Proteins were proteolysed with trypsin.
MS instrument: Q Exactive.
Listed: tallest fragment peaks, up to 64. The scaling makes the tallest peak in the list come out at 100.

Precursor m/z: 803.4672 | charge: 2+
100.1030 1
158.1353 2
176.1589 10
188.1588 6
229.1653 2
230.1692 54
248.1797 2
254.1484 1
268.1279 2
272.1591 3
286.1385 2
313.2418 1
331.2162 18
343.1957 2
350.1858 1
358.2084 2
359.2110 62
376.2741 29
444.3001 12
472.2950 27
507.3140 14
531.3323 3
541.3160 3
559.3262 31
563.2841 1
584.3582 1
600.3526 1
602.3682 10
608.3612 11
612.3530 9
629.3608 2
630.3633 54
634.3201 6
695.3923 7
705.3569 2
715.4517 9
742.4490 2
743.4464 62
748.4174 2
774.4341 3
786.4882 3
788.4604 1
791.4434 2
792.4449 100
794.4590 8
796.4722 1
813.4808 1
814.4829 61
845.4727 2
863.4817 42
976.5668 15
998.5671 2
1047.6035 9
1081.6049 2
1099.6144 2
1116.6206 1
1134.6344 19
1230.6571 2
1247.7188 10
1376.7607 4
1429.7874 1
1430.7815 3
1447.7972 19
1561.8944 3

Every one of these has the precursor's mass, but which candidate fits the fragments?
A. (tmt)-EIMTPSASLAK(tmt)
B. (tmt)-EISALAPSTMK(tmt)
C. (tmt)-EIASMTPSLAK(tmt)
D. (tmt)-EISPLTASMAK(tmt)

It's B: (tmt)-EISALAPSTMK(tmt). Match counts for b and y ions: 6 for A, 19 for B, 8 for C and 8 for D.

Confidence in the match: 0.99
Marked peaks: {"y5": 792.4449, "b1": 359.2110, "b5": 743.4464, "b6": 814.4829, "b4": 630.3633, "tag ion": 230.1692, "y6": 863.4817, "b3": 559.3262, "y1": 376.2741, "b2": 472.2950, "y9": 1134.6344, "a1": 331.2162, "y7": 976.5668, "y2": 507.3140, "a2": 444.3001, "y3": 608.3612, "a4": 602.3682, "y10": 1247.7188, "a5": 715.4517, "b4-18": 612.3530, "y8": 1047.6035, "precursor-18^2+": 794.4590, "y4": 695.3923, "y5-18": 774.4341, "b3-18": 541.3160, "a6": 786.4882, "a3": 531.3323, "internal ISA": 272.1591, "internal PST-18": 268.1279, "b9-18": 1081.6049, "b8": 998.5671, "b10": 1230.6571, "b9": 1099.6144, "internal SALA": 343.1957, "internal PST": 286.1385, "y6-18": 845.4727, "b6-18": 796.4722, "y9-18": 1116.6206, "internal ISA-18": 254.1484}